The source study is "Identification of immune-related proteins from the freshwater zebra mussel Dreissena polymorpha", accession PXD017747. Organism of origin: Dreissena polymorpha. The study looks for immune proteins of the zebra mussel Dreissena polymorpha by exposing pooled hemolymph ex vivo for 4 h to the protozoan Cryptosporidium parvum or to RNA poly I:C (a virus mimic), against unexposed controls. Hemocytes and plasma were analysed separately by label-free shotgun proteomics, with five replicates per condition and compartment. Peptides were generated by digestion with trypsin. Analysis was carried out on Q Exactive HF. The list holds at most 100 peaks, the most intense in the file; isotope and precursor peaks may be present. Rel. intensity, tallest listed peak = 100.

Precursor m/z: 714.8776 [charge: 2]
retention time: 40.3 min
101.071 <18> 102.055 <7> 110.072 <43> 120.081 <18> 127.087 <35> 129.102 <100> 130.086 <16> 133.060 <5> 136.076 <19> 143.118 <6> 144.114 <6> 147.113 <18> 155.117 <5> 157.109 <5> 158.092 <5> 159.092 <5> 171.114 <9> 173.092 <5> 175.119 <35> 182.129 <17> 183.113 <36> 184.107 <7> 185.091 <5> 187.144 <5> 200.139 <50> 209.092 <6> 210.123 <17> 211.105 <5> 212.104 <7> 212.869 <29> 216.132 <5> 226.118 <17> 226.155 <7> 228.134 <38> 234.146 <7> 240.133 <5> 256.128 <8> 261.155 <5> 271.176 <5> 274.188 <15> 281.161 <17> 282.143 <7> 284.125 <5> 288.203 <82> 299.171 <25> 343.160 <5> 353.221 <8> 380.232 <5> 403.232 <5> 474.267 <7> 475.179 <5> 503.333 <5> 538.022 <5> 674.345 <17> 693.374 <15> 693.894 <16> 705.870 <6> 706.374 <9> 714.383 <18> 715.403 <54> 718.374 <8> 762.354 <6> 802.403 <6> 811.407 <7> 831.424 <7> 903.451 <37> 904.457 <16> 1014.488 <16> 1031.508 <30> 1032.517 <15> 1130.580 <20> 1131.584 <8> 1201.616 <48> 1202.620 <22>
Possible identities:
  QVAVQTQAEADLR [99%]
Modified residues: none; Mass error: +2.7 ppm; Protein match: BAR domain-containing protein (DPMN_151353, A0A9D4J782); Residues: 186-198; Organism: Dreissena polymorpha; Measured neutral mass: 1427.741 Da; Stretches of unproven order: Q1-V2, A8-E9
Matched peaks:
175.119 → y1+
288.203 → y2+
403.232 → y3+
474.267 → y4+
674.345 → y6+
802.403 → y7+
903.451 → y8+
1031.508 → y9+
1130.580 → y10+
1201.616 → y11+
228.134 → b2+
299.171 → b3+
157.109 → y1-H2O+
158.092 → y1-NH3+
1014.488 → y9-NH3+
210.123 → b2-H2O+
211.105 → b2-NH3+
281.161 → b3-H2O+
282.143 → b3-NH3+
380.232 → b4-H2O+
101.071 → a1+
200.139 → a2+
271.176 → a3+
705.870 → p-H2O++
143.118 → internal-VA-CO
171.114 → internal-VA
102.055 → imm(E)
706.374 → p-H2O++ iso1
904.457 → y8+ iso1
1032.517 → y9+ iso1
1131.584 → y10+ iso1
1202.620 → y11+ iso1